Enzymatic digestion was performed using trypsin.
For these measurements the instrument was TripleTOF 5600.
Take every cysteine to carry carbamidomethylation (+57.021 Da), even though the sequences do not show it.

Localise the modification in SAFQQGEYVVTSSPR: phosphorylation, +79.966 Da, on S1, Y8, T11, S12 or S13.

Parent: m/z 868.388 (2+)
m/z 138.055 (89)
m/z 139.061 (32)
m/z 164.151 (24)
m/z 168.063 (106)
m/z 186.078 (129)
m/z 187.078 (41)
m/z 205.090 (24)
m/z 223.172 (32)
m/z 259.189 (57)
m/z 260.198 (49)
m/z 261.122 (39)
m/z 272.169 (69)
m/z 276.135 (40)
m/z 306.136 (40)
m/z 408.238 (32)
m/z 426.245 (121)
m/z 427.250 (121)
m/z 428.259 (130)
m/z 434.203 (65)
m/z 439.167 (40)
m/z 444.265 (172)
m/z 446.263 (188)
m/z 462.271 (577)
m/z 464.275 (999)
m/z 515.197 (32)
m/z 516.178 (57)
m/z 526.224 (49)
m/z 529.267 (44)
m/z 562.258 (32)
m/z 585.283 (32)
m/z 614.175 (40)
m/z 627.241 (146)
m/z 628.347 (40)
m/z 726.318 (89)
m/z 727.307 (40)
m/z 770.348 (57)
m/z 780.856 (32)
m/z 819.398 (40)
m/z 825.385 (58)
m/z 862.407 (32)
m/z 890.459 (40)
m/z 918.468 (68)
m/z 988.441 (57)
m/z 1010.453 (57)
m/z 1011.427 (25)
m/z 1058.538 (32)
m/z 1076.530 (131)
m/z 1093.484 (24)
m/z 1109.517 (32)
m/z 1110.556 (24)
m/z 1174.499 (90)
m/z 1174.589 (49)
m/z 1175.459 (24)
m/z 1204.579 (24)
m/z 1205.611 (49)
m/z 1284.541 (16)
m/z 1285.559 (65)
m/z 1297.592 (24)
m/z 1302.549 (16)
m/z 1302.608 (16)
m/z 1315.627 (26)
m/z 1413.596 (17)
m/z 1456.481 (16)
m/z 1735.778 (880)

Position of the modification: S13. Written out: SAFQQGEYVVTSS(+79.97)PR. Looking at y3 at 439.167 and b12 at 1297.592, the match is with S13, not with S12. S13 fits y3 at 439.167 and b12 at 1297.592; the alternative, T11, fails to. What is seen for y5 at 627.241, y6 at 726.318 and y7 at 825.385 fits S13 and does not fit Y8.

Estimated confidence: high
Labelled peaks:
- y2, 272.169
- b4, 434.203
- y3, 439.167
- y5-H3PO4, 529.267
- b5, 562.258
- y5, 627.241
- y6-H3PO4, 628.347
- y6, 726.318
- precursor-H3PO4++, 819.398
- y7, 825.385
- y8-H3PO4, 890.459
- y8, 988.441
- b9, 1010.453
- y10-H3PO4, 1076.530
- b10, 1109.517
- y10, 1174.499
- y11-H3PO4, 1204.579
- y11-H2O, 1284.541
- y11-NH3, 1285.559
- b12, 1297.592
- y11, 1302.549
- y12-NH3, 1413.596